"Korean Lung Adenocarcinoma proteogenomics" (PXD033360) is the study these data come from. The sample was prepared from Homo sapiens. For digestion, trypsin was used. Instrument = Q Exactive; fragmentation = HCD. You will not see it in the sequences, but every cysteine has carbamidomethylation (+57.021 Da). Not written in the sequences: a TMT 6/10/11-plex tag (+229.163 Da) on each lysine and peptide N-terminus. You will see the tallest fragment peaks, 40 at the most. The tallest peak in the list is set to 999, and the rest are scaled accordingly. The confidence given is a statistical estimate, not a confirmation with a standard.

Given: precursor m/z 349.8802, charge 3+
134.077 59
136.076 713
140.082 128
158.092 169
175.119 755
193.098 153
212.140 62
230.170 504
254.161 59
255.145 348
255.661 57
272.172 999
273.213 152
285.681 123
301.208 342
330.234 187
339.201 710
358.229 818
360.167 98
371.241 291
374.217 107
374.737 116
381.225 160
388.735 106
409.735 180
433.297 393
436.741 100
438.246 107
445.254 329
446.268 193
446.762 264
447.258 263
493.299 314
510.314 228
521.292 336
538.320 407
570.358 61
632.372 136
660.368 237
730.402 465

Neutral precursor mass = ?
Using (m/z − 1.00728) × 3, the mass is 1046.619 Da.

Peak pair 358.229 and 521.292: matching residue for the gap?
The difference is 163.063, which corresponds to tyrosine (Y), residue mass 163.063.

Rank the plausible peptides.
AGYRVPR - 0.99

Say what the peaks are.
136.076: imm(Y)
158.092: y1-NH3
175.119: y1
230.170: intact tag
254.161: y2-H2O
255.145: y2-NH3
255.661: y4-NH3++
272.172: y2
273.213: a1
301.208: b1
330.234: a2
339.201: b4++
358.229: b2
371.241: y3
374.217: y6++
388.735: b5++
493.299: a3
510.314: y4-NH3
521.292: b3
660.368: b4-NH3
730.402: y6-NH3

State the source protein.
Claudin-7 (CLDN7, O95471), residues 193 to 199.